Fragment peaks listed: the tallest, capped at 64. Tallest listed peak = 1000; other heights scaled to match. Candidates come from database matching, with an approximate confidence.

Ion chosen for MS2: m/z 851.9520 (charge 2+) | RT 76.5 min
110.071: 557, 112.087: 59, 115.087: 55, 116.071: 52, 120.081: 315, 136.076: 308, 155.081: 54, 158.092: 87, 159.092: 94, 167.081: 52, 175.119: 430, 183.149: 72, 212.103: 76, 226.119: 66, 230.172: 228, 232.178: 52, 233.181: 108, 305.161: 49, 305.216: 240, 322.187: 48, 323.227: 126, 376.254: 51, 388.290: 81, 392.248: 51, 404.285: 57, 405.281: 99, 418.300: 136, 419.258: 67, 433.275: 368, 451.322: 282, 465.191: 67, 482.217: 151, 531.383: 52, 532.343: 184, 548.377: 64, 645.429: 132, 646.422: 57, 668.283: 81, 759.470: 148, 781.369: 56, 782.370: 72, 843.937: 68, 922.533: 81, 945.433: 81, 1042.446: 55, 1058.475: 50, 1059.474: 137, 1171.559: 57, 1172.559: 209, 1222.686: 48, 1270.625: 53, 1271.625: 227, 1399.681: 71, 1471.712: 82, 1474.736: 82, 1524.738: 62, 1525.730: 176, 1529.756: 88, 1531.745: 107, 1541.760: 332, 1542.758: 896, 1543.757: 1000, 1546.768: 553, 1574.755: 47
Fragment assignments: 112.087 -> Imm-R-NH3, 120.081 -> Imm-F, 136.076 -> Imm-Y, 158.092 -> y1-NH3, 175.119 -> y1, 305.161 -> y2-NH3, 305.216 -> whole tag, 322.187 -> y2, 405.281 -> a1, 433.275 -> b1, 465.191 -> y3-NH3, 482.217 -> y3, 532.343 -> b2, 645.429 -> b3, 668.283 -> y5, 759.470 -> b4, 781.369 -> y6, 922.533 -> b5, 1058.475 -> y8, 1171.559 -> y9, 1270.625 -> y10
ID: (tmtpro)-QVLNYLGEC(cam)FR 99%
Modifications: a TMTpro tag on the N-terminus and carbamidomethylation on C9 | Chemical formula: C70[13C]7H120N18[15N]2O21S | Calculated mass: 1701.8833 Da | Mass error: +3.6 ppm | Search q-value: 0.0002 | Protein: DNA-directed RNA polymerase I subunit RPA2 (POLR1B, Q9H9Y6) | Position in protein: 299-309 | Neutral mass: 1701.889 Da

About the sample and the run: organism=Homo sapiens. The sample: material: cells. enzyme=trypsin. The fragments were produced by HCD.